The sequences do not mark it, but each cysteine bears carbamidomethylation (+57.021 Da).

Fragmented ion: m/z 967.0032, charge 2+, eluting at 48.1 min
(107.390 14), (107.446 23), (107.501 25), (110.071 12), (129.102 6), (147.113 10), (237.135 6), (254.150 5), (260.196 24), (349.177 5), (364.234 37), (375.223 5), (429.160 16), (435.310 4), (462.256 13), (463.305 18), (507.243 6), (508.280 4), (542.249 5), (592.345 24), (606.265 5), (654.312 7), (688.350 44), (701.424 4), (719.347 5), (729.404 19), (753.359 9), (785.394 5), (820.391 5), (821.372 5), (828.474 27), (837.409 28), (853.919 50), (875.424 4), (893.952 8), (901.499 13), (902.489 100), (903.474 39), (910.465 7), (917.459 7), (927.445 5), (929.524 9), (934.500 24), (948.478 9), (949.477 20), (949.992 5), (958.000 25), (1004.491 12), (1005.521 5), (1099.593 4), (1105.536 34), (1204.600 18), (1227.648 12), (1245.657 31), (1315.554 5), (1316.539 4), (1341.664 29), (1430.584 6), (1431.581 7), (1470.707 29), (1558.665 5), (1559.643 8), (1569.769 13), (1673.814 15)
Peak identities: 110.071 is H immonium, 129.102 is y1-H2O, 147.113 is y1, 237.135 is internal HV, 260.196 is y2, 364.234 is b3, 375.223 is y3, 429.160 is internal PESD, 435.310 is a4, 462.256 is y4, 463.305 is b4, 542.249 is internal PESDI, 592.345 is b5, 688.350 is y6, 729.404 is b6, 785.394 is y14 2+, 828.474 is b7, 837.409 is b15 2+, 853.919 is y15 2+, 893.952 is b16 2+, 910.465 is y16 2+, 917.459 is y8, 929.524 is b8, 958.000 is parent-H2O 2+, 1004.491 is y9, 1099.593 is b10-H2O, 1105.536 is y10, 1204.600 is y11, 1227.648 is b11-H2O, 1245.657 is b11, 1341.664 is y12, 1470.707 is y13, 1569.769 is y14, 1673.814 is b15
Proposed sequence: LLHVEHVTSTQPESDIK
Reliability: confident, 99%
Precursor mass error: -1.8 ppm
Matched intensity: 62%
Cleavages seen: 14 of 16
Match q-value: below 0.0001
Stretches of unproven order: T10-Q11, P12-E13

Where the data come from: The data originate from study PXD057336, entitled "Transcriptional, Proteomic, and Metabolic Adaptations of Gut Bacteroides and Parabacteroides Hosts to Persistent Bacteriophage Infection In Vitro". Protease used: trypsin. The measurements used Orbitrap Exploris 480 as the mass spectrometer and HCD for fragmentation.